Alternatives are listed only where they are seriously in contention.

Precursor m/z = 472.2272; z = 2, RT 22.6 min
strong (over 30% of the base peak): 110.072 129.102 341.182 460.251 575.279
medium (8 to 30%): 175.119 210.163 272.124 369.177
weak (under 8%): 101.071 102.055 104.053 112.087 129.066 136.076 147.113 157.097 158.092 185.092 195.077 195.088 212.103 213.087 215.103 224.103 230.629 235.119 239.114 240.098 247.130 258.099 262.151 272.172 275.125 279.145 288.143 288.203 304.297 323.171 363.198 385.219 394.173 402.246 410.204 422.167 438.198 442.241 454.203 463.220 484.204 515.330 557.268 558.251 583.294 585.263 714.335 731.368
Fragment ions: 101.07 -> immonium Q | 112.09 -> immonium R-NH3 | 129.10 -> int. GV-CO | 157.10 -> int. GV | 158.09 -> y1-NH3 | 175.12 -> y1 | 185.09 -> a2 | 195.08 -> b2-H2O | 213.09 -> b2 | 215.10 -> int. VD | 230.63 -> y4(2+) | 262.15 -> y2 | 272.12 -> int. GVD | 288.14 -> y5(2+) | 341.18 -> a4 | 363.20 -> y3 | 369.18 -> b4 | 442.24 -> y4-H2O | 460.25 -> y4 | 463.22 -> precursor-H2O(2+) | 484.20 -> b5 | 557.27 -> y5-H2O | 558.25 -> y5-NH3 | 575.28 -> y5 | 714.34 -> y7-NH3 | 731.37 -> y7
What it could be:
1. (-17.03)-QTGVDPTSR (prob. 0.99)
Modified residues: cyclisation to pyroglutamate on the N-terminus
Calculated mass: 942.4407 Da
Cleavages seen: 6 of 8
Organism: Homo sapiens
Residues whose order the peaks leave open: Q1-T2, G3-V4

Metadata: The sample originates from Homo sapiens. Experimental condition: strain: U2OS; material: cells; method: Q Exactive HF. The proteins underwent trypsin digestion. Precursor fragmentation: HCD.